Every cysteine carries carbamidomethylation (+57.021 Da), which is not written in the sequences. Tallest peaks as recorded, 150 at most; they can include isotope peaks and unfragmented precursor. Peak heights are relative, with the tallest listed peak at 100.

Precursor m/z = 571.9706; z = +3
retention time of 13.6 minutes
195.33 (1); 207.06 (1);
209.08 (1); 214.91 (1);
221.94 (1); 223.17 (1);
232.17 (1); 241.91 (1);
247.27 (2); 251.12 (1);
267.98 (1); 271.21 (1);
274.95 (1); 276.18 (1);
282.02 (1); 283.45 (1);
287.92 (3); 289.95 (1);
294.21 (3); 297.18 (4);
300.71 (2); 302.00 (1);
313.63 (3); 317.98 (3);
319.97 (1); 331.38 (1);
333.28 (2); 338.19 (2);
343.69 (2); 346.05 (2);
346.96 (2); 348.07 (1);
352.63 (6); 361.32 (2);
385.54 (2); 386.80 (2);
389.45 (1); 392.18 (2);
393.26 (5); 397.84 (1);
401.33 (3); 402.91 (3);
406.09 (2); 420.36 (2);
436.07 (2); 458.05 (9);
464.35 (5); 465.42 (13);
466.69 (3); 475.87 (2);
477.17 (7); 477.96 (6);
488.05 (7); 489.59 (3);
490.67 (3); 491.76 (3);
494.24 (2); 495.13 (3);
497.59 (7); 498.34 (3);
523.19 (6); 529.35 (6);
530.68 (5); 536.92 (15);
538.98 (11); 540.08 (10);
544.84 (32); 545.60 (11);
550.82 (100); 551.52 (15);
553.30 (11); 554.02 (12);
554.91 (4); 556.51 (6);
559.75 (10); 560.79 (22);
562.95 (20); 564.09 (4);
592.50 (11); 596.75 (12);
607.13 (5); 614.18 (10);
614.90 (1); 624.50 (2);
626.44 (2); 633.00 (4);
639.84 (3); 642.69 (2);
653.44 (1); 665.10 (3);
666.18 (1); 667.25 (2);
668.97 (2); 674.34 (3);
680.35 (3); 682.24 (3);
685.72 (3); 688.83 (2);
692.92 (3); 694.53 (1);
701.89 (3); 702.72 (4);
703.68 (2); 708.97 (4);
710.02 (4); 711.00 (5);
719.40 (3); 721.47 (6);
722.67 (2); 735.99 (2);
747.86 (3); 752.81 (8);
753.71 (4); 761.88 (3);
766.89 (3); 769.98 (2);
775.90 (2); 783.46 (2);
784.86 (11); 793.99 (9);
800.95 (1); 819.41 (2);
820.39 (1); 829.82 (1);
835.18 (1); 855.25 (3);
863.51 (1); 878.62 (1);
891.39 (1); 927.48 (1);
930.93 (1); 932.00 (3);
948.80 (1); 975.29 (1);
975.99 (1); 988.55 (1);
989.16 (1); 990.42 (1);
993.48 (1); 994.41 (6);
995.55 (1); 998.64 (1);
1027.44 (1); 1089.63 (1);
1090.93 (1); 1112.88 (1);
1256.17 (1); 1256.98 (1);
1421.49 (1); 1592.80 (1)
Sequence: RGHIKEPLGTHGHM(+15.99)K (very strong, 99%)
Modifications: oxidation on M14
Formula: C73H120N26O20S
Error: +0.4 ppm
Explained intensity: 13%
Bond coverage: 8 of 14
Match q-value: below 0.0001
Protein match: Pre-rRNA-processing protein TSR1 homolog (TSR1, Q2NL82)
Residues: 738-752
Taxon: Homo sapiens
Precursor neutral mass: 1712.890 Da
Fragment assignments: y2 at 294.21 | b4 at 464.35 | b10^2 at 544.84 | b5 at 592.50 | b11^2 at 614.18 | b13^2 at 711.00 | b6 at 721.47 | b6 M+1 at 722.67 | y7 at 783.46 | b14^2 at 784.86

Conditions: The sample was prepared from Homo sapiens. Experimental condition: strain: HEK293T; material: stress granule cores (cells); genotype: Halo-FLAG-G3BP1 expression; treatment: sodium arsenite stress then recovery, VL1 UV crosslinking; dose: 300 µM arsenite, 30 min; extract: anti-FLAG immunoprecipitation of G3BP1-proximal proteins. Protein cleavage by trypsin. Measured on LTQ Orbitrap (CID). Low-resolution MS/MS; allow 0.5 m/z on fragment masses.